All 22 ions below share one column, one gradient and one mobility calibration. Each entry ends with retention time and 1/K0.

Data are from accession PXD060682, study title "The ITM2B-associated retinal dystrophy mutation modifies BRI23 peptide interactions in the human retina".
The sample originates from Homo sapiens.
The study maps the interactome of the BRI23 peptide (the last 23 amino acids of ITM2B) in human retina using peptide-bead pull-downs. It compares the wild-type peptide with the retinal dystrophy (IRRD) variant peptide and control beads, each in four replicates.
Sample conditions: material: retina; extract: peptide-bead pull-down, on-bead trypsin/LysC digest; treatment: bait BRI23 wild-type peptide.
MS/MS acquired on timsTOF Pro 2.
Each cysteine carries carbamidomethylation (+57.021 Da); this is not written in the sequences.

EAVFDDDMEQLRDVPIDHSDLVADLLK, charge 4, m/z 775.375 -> 1/K0 0.962, RT 42.1 min
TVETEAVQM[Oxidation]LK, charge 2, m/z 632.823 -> 1/K0 0.956, RT 28.7 min
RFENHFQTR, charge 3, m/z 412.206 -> 1/K0 0.753, RT 8.5 min
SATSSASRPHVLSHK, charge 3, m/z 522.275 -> 1/K0 0.783, RT 5.5 min
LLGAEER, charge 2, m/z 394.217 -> 1/K0 0.766, RT 9.7 min
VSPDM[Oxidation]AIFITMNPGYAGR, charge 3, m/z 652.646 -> 1/K0 0.929, RT 37.3 min
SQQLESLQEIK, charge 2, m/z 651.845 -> 1/K0 0.965, RT 21.4 min
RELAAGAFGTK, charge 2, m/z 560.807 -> 1/K0 0.885, RT 13.1 min
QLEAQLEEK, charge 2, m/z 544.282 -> 1/K0 0.904, RT 13.3 min
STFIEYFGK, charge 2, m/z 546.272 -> 1/K0 0.879, RT 32.4 min
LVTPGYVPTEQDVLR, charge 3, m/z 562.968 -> 1/K0 0.786, RT 31.1 min
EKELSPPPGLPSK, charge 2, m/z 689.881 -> 1/K0 0.980, RT 16.9 min
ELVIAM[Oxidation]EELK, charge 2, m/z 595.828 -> 1/K0 0.912, RT 33.8 min
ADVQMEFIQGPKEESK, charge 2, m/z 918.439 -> 1/K0 1.141, RT 23.8 min
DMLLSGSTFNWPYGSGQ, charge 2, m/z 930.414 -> 1/K0 1.145, RT 41.8 min
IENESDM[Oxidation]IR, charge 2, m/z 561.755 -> 1/K0 0.880, RT 13.3 min
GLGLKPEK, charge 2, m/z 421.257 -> 1/K0 0.798, RT 9.4 min
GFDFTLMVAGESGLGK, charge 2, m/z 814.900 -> 1/K0 1.141, RT 41.5 min
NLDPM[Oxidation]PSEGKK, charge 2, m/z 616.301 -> 1/K0 0.921, RT 11.0 min
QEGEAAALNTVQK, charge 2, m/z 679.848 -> 1/K0 0.971, RT 13.3 min
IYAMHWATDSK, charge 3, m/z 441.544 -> 1/K0 0.802, RT 21.4 min
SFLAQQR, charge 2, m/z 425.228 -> 1/K0 0.779, RT 12.6 min